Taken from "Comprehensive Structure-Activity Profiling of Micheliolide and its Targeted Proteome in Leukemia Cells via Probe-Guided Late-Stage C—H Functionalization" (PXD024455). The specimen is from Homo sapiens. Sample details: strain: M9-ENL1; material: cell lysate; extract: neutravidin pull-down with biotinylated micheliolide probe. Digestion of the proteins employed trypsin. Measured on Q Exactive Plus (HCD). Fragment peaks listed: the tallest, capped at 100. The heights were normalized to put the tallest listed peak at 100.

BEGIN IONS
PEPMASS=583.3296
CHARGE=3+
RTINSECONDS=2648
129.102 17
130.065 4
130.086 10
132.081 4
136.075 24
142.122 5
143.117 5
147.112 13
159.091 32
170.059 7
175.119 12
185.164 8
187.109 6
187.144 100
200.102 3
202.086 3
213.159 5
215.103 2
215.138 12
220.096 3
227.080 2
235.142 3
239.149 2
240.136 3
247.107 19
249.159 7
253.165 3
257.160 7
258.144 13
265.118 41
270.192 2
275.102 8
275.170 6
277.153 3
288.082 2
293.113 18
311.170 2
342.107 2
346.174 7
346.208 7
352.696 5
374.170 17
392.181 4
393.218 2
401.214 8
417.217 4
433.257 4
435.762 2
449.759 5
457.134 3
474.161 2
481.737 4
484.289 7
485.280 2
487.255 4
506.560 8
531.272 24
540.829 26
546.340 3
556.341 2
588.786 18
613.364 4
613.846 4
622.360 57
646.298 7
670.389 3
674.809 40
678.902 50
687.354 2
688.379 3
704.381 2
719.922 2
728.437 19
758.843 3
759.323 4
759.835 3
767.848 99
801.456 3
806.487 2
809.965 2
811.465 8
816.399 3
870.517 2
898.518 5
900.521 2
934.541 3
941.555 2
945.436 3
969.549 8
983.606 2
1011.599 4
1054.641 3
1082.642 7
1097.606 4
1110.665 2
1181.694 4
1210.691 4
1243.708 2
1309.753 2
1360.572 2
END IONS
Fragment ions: 147.112 (y1), 275.170 (y2), 346.208 (y3), 556.341 (y5), 613.364 (y6), 811.465 (y8), 484.289 (y9^2+), 540.829 (y10^2+), 1243.708 (y11), 622.360 (y11^2+), 678.902 (y12^2+), 728.437 (y13^2+), 809.965 (y14^2+), 293.113 (b2), 392.181 (b3), 129.102 (y1-H2O), 130.086 (y1-NH3), 257.160 (y2-H2O), 258.144 (y2-NH3), 613.846 (y11-NH3^2+), 670.389 (y12-NH3^2+), 719.922 (y13-NH3^2+), 801.456 (y14-NH3^2+), 275.102 (b2-H2O), 374.170 (b3-H2O), 487.255 (b4-H2O), 265.118 (a2), 433.257 (int(YLR)), 546.340 (int(LYLR)), 136.075 (Imm-Y)
Interpretation: EYVLYLRPTGPLAQK (confident, 99%)
Mods: none; Chemical formula: C82H130N20O22; Calculated monoisotopic mass: 1746.9669 Da; Bond coverage: 12 of 14; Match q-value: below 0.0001; Measured neutral mass: 1746.967 Da; Order taken from the database: P8-T9, P11-L12